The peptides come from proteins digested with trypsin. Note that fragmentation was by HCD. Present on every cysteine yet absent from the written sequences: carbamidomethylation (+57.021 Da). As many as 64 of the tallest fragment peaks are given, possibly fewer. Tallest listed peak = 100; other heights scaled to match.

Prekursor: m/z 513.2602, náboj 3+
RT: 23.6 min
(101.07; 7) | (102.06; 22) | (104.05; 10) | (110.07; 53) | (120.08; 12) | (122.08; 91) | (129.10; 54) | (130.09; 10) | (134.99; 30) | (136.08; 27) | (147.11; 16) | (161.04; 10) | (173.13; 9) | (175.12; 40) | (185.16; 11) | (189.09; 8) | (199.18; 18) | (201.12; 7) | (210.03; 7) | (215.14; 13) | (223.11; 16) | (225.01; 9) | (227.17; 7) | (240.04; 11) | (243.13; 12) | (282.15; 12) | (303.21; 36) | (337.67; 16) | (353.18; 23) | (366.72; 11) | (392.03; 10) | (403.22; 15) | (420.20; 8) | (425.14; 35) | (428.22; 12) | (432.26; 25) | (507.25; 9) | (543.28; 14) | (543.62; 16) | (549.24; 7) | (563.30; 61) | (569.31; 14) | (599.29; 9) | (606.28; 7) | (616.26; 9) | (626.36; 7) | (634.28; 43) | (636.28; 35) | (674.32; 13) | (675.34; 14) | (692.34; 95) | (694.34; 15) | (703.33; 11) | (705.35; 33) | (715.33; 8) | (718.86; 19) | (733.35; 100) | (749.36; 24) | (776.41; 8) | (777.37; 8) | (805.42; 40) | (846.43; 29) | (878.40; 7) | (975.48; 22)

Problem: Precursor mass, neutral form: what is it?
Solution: M = (m/z − 1.00728) × 3 = 1536.759 Da.

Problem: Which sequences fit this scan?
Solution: TSDRSSVLEMEKR
Confidence: high
Also possible: n/a

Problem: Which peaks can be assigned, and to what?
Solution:
| m/z | ion |
|---|---|
| 733.35 | b7 |
| 692.34 | y5 |
| 563.30 | y4 |
| 634.28 | b6 |
| 175.12 | y1 |
| 805.42 | y6 |
| 303.21 | y2 |
| 705.35 | a7 |
| 846.43 | b8 |
| 432.26 | y3 |
| 102.06 | imm E |
| 975.48 | b9 |
| 718.86 | y12^2 |
| 337.67 | y5-18^2 |
| 403.22 | y6^2 |
| 675.34 | y11^2 |
| 215.14 | int(LE-28) |
| 674.32 | y5-18 |
| 282.15 | y4^2 |
| 243.13 | int(LE) |
| 104.05 | imm M |
| 507.25 | prec-18^3 |
| 715.33 | b7-18 |
| 189.09 | b2 |
| 606.28 | a6 |
Likely interfering peptide: HGDDLRNTKHEISEMNR, 4+, precursor 513.75. Ions: y3 420.20, b4 425.14, y4 549.24, y5 636.28, y6 749.36, y7 878.40